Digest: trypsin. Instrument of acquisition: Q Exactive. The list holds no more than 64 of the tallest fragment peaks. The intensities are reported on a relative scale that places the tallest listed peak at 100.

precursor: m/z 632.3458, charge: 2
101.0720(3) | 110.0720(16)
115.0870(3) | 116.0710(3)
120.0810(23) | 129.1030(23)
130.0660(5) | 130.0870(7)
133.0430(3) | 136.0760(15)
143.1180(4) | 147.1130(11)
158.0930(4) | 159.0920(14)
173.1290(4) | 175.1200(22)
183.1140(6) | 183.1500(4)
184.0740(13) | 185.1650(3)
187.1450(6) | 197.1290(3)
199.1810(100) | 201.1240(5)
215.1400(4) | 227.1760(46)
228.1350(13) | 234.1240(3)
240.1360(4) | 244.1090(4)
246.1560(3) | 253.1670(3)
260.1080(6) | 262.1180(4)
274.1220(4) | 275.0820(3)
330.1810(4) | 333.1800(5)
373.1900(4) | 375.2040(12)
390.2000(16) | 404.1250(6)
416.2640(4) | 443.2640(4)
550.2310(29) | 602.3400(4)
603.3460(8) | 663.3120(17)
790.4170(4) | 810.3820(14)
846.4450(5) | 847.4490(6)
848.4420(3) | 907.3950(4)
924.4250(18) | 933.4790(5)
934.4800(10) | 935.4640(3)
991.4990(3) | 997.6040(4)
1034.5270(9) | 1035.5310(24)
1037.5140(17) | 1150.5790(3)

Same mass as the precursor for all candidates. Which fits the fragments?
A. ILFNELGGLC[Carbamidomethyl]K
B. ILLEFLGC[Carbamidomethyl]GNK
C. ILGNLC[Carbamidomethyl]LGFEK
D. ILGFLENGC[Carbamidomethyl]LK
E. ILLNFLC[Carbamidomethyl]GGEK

ILLNFLC[Carbamidomethyl]GGEK (E).

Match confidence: 0.90
Interpreted peaks:
y1+: 147.1130
y3+: 333.1800
y4+: 390.2000
y5+: 550.2310
y6+: 663.3120
y7+: 810.3820
y8+: 924.4250
y9+: 1037.5140
b2+: 227.1760
y1-H2O+: 129.1030
y1-NH3+: 130.0870
y8-NH3+: 907.3950
a2+: 199.1810
int. LN: 228.1350
int. NF-CO: 234.1240
int. NF: 262.1180
int. LC[Carbamidomethyl]: 274.1220
int. C[Carbamidomethyl]GG: 275.0820
int. LNF: 375.2040
int. C[Carbamidomethyl]GGE: 404.1250
F immonium: 120.0810
C(cam) immonium: 133.0430